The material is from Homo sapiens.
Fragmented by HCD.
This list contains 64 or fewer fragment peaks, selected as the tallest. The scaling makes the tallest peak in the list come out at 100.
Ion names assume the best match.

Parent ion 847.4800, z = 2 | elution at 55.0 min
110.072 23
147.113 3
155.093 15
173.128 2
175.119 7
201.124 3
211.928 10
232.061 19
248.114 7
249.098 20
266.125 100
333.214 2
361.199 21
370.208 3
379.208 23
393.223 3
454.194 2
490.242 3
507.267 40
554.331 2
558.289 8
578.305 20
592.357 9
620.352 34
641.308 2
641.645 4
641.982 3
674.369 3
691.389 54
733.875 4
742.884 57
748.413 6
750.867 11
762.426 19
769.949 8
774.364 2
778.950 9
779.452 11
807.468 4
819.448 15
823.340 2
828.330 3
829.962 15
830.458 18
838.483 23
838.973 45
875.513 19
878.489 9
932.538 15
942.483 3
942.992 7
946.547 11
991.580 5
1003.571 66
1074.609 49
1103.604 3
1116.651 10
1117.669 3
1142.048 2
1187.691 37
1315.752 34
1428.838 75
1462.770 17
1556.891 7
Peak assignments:
175.119: y1+
393.223: y3+
578.305: y5+
762.426: y7+
875.513: y8+
946.547: y9+
1074.609: y11+
1315.752: y13+
1428.838: y14+
1556.891: y15+
778.950: y15++
266.125: b2+
379.208: b3+
507.267: b4+
620.352: b5+
691.389: b6+
748.413: b7+
819.448: b8+
932.538: b9+
1003.571: b10+
1116.651: b11+
1187.691: b12+
248.114: b2-H2O+
249.098: b2-NH3+
361.199: b3-H2O+
490.242: b4-NH3+
674.369: b6-NH3+
592.357: a5+
838.973: parent-NH3++
370.208: int(QLQ)
110.072: imm. H
779.452: y15++ 13C
Possible peptides: {"HQLQLAGALAIANFAR": "very strong"}
Formula: C76H124N24O20
Theoretical neutral mass: 1692.9424 Da
Precursor mass error: +1.8 ppm